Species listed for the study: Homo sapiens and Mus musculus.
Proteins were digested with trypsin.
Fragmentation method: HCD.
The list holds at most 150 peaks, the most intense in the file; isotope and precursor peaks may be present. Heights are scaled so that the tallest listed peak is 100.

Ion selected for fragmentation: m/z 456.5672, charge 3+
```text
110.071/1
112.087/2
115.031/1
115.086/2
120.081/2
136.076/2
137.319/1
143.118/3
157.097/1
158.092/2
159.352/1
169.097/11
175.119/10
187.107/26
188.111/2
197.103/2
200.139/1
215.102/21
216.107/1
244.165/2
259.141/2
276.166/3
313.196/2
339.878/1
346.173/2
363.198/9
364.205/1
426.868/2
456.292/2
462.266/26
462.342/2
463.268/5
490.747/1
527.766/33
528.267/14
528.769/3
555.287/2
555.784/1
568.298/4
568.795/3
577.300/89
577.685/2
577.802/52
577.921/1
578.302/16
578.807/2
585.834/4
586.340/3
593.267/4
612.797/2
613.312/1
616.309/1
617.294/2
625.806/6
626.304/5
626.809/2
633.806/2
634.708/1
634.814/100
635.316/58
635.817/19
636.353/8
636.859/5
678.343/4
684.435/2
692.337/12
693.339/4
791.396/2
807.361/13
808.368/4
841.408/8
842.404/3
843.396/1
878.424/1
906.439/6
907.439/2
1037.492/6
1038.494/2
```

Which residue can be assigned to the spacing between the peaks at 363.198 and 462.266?
Gap 99.068: valine (V), residue mass 99.068.

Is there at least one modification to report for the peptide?
No, nothing to report.

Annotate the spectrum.
* 175.119 = y1 +R
* 276.166 = y2 +T
* 363.198 = y3 +S
* 462.266 = y4 +V
* 577.300 = y5 +D
* 678.343 = y6 +T
* 841.408 = y7 +Y
* 527.766 = y9++ +GR
* 634.814 = y11++ +DV
* 215.102 = b2 +VD
* 791.396 = b7
* 906.439 = b8 +D
* 158.092 = y1-NH3
* 259.141 = y2-NH3
* 346.173 = y3-NH3
* 490.747 = y8-NH3++
* 1037.492 = y9-NH3
* 568.298 = y10-H2O++
* 625.806 = y11-H2O++
* 187.107 = a2
* 157.097 = int VG
* 313.196 = int VGR
* 112.087 = R-NH3 immonium
* 136.076 = Y immonium
* 188.111 = a2 isotope
* 216.107 = b2 isotope
* 364.205 = y3 isotope
* 463.268 = y4 isotope
* 528.267 = y9++ isotope
* 528.769 = y9++ 2nd isotope
* 568.795 = y10-H2O++ isotope
* 626.304 = y11-H2O++ isotope
* 626.809 = y11-H2O++ 2nd isotope
* 635.316 = y11++ isotope
* 635.817 = y11++ 2nd isotope
* 842.404 = y7 isotope
* 907.439 = b8 isotope
* 1038.494 = y9-NH3 isotope

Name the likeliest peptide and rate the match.
VDVGRYTDVSTR
Reliability: almost certain, 99%

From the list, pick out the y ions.
y1, y2, y3, y4, y5, y6, y7, y9 and y11.

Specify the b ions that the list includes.
b2, b7 and b8.